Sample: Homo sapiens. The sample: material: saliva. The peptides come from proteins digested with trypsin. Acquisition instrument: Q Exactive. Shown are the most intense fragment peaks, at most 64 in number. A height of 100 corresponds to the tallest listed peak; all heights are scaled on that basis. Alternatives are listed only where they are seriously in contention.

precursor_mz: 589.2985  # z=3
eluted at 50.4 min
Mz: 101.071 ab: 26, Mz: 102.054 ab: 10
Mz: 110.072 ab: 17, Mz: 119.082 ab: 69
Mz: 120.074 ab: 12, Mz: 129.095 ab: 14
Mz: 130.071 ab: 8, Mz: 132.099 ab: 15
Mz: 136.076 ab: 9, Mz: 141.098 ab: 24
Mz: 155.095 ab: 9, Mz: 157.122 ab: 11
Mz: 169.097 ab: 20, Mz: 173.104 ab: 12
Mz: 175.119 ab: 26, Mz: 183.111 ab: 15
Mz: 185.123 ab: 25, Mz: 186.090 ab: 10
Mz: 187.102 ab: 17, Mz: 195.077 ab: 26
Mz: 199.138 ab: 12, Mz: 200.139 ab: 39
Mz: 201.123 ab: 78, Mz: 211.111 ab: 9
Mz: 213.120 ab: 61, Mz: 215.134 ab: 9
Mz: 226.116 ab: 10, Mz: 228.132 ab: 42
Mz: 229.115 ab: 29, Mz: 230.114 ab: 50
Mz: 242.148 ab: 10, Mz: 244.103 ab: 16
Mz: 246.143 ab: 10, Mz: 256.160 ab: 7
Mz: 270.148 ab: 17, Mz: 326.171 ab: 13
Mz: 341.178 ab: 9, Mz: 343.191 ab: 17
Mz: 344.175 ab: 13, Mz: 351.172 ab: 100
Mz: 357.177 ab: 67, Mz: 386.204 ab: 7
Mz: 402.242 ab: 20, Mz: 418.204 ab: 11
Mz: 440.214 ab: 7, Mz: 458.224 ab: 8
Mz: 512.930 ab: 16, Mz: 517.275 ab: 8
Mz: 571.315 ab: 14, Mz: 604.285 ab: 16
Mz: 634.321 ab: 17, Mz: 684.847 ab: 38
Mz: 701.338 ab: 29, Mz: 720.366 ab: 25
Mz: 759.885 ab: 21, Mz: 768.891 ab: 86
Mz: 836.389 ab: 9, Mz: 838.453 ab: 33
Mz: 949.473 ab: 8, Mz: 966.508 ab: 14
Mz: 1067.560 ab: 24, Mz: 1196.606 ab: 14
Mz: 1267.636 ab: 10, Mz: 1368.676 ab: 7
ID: TQPATAETQHIADQVR, 99%
Modified residues: none; Elemental formula: C73H120N24O27; Calculated mass: 1764.8755 Da; Intensity explained: 33%; Protein match: Cystatin-B (CSTB, P04080); Location: 9-24; Observed mass: 1764.874 Da
What each peak is: 101.071 = Q immonium, 102.054 = E immonium, 110.072 = H immonium, 175.119 = y1, 230.114 = b2, 402.242 = y3, 512.930 = y14(3+), 517.275 = y4, 634.321 = y11(2+), 684.847 = y12(2+), 720.366 = y13(2+), 759.885 = y14-18(2+), 768.891 = y14(2+), 838.453 = y7, 949.473 = y8-17, 966.508 = y8, 1067.560 = y9, 1196.606 = y10, 1267.636 = y11, 1368.676 = y12